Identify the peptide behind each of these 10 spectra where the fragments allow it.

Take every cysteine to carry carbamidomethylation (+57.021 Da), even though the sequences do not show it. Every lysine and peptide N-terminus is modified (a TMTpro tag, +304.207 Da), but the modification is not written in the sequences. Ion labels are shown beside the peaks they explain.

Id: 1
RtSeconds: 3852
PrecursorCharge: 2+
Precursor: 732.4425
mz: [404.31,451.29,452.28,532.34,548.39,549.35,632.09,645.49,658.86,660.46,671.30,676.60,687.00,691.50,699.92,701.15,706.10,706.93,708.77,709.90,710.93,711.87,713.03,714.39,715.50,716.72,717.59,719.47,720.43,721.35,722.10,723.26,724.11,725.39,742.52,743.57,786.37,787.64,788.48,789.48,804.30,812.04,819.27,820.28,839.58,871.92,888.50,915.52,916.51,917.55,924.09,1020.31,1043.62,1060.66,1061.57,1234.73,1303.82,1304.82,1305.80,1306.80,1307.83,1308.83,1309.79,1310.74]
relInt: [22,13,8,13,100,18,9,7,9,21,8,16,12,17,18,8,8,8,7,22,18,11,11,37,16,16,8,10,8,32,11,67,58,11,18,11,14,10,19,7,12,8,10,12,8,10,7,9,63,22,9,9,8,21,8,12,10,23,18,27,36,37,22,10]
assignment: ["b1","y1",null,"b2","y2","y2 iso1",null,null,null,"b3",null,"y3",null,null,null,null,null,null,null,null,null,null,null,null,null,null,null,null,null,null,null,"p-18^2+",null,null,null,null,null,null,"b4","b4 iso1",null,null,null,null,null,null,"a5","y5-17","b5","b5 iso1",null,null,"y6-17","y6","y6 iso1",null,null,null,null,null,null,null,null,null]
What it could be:
1. VQQQQPK, strong
Observed mass: 1462.870 Da

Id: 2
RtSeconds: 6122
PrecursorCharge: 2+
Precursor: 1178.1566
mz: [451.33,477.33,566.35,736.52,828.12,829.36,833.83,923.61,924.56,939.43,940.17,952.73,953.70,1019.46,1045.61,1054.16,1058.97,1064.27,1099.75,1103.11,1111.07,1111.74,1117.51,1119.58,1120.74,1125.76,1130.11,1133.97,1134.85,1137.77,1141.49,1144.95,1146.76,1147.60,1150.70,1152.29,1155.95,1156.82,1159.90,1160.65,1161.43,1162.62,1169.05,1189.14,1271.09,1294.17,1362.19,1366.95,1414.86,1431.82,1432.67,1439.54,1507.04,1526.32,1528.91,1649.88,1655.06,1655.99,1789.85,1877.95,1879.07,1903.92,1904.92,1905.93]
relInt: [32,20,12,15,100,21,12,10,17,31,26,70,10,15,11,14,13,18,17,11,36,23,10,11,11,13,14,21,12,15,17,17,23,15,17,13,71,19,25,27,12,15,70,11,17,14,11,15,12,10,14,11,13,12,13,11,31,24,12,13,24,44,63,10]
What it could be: no reliable match
Observed mass: 2354.299 Da

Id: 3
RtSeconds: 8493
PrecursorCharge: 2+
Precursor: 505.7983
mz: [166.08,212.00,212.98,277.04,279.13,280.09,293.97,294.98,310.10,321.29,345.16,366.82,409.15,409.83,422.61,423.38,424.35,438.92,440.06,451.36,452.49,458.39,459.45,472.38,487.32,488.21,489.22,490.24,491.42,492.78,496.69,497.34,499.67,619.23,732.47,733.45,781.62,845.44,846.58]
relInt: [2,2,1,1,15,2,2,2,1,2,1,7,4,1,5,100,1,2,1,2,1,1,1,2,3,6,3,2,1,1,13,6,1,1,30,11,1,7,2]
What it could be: no peptide assigned
Observed mass: 1009.582 Da

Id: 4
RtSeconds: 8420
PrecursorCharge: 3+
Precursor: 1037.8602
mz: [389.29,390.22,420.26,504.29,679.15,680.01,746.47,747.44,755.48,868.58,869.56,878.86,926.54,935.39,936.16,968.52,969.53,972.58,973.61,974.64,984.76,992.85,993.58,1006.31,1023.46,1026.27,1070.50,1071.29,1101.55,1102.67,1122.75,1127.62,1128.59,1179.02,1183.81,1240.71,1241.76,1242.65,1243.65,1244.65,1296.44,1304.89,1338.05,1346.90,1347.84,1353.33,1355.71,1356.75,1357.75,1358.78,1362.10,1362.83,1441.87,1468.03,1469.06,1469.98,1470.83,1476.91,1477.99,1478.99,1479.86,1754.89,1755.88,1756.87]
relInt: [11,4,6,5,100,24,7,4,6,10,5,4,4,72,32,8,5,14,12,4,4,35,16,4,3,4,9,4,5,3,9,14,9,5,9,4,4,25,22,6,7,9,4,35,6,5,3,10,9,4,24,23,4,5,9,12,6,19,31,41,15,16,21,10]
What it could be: unassigned
Observed mass: 3110.559 Da

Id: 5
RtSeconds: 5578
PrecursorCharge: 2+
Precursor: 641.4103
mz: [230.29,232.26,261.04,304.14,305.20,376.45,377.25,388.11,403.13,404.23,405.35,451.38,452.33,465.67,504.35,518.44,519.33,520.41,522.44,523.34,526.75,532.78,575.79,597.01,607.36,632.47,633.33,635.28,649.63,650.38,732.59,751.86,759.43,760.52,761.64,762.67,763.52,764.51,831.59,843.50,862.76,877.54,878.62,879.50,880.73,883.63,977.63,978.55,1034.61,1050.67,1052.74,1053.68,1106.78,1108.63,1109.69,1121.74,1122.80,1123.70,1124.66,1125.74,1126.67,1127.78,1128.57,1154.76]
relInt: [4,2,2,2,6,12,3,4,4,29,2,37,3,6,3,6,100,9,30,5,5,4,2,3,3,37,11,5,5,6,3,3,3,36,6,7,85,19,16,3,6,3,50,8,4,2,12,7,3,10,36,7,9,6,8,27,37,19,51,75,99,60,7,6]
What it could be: no peptide assigned
Observed mass: 1280.806 Da

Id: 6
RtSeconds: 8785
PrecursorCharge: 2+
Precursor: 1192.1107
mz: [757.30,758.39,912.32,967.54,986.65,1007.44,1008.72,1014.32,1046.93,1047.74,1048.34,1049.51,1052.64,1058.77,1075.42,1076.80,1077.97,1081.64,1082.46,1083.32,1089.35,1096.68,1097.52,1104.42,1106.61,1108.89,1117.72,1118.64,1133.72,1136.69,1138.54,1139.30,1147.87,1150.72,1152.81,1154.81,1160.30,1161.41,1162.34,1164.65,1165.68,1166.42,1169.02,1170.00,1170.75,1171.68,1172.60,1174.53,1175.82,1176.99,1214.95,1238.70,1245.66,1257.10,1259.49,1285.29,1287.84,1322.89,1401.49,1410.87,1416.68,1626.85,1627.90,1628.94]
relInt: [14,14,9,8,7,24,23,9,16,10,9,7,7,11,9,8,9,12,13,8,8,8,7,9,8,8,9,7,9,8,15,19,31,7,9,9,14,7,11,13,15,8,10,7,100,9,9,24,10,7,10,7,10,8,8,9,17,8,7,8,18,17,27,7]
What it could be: none found
Observed mass: 2382.207 Da

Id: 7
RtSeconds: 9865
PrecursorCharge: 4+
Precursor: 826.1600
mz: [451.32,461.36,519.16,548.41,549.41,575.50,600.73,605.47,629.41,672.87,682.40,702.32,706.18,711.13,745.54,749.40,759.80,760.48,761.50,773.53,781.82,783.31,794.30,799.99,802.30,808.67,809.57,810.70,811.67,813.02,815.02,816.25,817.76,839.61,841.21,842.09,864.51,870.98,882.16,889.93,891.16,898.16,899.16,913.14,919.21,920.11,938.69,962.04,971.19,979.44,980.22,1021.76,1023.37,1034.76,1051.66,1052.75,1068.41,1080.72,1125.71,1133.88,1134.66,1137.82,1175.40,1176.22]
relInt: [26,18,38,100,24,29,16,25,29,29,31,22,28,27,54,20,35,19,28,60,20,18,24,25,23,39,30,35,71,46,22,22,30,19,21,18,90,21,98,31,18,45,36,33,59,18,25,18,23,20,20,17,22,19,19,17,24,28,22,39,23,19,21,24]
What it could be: no peptide assigned
Observed mass: 3300.611 Da

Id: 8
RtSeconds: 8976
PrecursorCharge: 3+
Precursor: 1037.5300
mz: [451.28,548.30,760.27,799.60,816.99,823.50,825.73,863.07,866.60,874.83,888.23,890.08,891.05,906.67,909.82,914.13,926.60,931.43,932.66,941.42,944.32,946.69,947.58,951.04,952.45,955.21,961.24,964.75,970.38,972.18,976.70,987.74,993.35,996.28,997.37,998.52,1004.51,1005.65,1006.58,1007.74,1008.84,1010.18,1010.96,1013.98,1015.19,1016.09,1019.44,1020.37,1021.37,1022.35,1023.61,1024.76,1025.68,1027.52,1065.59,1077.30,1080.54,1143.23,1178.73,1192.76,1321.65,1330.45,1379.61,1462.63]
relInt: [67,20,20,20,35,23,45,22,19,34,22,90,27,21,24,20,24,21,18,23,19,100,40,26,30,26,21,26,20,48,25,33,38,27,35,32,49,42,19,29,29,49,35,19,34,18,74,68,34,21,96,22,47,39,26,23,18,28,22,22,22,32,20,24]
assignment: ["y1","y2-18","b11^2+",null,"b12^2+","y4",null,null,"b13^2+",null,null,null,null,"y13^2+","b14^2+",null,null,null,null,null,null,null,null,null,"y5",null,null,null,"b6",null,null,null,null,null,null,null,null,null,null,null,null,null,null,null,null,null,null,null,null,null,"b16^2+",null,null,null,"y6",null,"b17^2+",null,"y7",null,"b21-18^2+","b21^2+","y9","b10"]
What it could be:
1. NDYGSETDLYGLVSNILEEQDK, strong
Observed mass: 3109.568 Da

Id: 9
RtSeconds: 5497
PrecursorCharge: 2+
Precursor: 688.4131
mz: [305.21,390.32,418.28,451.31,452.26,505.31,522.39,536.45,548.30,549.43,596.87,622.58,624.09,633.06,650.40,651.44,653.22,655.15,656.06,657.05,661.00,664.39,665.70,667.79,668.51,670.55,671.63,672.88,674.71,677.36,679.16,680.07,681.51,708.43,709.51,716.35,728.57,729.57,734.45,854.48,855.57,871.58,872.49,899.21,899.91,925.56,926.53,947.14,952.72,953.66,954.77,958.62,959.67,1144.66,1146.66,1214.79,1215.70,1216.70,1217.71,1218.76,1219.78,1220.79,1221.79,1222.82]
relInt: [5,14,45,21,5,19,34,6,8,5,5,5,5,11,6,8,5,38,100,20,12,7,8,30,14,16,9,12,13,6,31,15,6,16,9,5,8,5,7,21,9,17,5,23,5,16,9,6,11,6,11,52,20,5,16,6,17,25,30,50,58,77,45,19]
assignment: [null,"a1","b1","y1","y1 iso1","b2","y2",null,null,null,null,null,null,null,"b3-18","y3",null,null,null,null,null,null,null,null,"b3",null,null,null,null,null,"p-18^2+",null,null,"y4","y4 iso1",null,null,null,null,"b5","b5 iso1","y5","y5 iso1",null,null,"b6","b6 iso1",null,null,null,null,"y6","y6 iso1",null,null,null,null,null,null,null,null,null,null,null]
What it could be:
1. LSYGEAK, strong
Observed mass: 1374.812 Da

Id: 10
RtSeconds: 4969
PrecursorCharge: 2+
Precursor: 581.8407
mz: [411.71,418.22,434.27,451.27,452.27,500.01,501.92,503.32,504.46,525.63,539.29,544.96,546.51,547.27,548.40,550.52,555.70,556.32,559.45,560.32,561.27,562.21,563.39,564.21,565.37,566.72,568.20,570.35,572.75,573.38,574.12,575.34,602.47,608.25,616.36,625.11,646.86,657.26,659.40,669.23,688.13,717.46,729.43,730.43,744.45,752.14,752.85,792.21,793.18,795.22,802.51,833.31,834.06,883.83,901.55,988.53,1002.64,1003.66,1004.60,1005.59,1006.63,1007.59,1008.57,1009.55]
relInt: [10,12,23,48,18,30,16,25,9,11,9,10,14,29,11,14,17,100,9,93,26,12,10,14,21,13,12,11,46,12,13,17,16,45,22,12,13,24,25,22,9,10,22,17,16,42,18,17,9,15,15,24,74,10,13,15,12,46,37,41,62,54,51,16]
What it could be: unassigned
Observed mass: 1161.667 Da

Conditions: Source organism: Homo sapiens. Experimental condition: strain: HEK293A; material: cells; extract: streptavidin pulldown of biotinylated proteins; multiplexed conditions: Galphaq(Q209L)-TurboID, Galphaq(wild type)-TurboID, TurboID-CaaX control. Digestion enzyme: trypsin. The measurements used Orbitrap Fusion as the mass spectrometer and CID for fragmentation. Expect fragment mass errors of up to 0.5 m/z.